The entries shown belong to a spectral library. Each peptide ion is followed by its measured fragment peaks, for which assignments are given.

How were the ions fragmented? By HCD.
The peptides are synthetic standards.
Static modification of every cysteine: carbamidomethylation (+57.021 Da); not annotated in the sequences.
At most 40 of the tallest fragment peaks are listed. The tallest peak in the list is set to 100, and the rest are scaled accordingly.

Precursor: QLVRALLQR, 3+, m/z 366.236
[110.071, 2]; [120.081, 4]; [129.103, 2]; [152.082, 6]; [157.134, 3] internal-AL-CO; [175.119, 4] y1; [180.077, 8]; [185.128, 3] internal-AL; [197.128, 2]; [208.634, 1] y3^2+;
[214.155, 2] a2; [240.650, 3] b4-NH3^2+; [265.195, 2]; [303.177, 5] y2; [303.215, 3]; [336.219, 2]; [352.870, 4]; [356.731, 3]; [360.233, 100] prec-H2O^3+; [378.745, 9] y6^2+;
[386.737, 3]; [391.735, 2]; [400.249, 2]; [416.262, 15] y3; [416.307, 5]; [428.280, 15] y7^2+; [441.186, 2]; [451.757, 2]; [460.271, 32]; [480.293, 6] b4-NH3;
[484.821, 5] y8^2+; [529.385, 2]; [540.338, 19]; [545.341, 3]; [546.343, 8]; [551.330, 11] b5-NH3; [570.231, 11]; [617.377, 3]; [658.425, 2]; [664.415, 3] b6-NH3
Posterior probability: 99%

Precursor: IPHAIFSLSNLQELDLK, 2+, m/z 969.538
[110.071, 6] H immonium; [209.103, 16] internal-HA; [235.119, 7] internal-PH; [260.196, 19] y2; [304.177, 4]; [306.155, 5] internal-PHA; [322.186, 9] internal-HAI; [348.203, 15] b3; [375.223, 7] y3; [391.244, 4] a4;
[419.240, 23] b4; [469.256, 4] internal-HAIF; [488.307, 6] y4; [504.328, 4] a5; [532.322, 18] b5; [566.310, 4] internal-PHAIF; [617.349, 4] y5; [679.392, 8] b6; [726.389, 5]; [745.406, 4] y6;
[766.421, 4] b7; [839.945, 8] b15^2+; [855.470, 5] y15-H2O^2+; [855.964, 7] y15-NH3^2+; [861.487, 4] b8-H2O; [864.469, 100] y15^2+; [904.493, 4] y16-NH3^2+; [912.996, 33] y16^2+; [960.532, 15] prec-H2O^2+; [972.542, 5] y8;
[1059.563, 14] y9; [1172.651, 8] y10; [1193.672, 4] b11; [1259.685, 18] y11; [1406.756, 33] y12; [1468.736, 4]; [1519.845, 21] y13; [1590.859, 12] y14; [1678.889, 6] b15; [1727.928, 7] y15
Posterior probability: 99%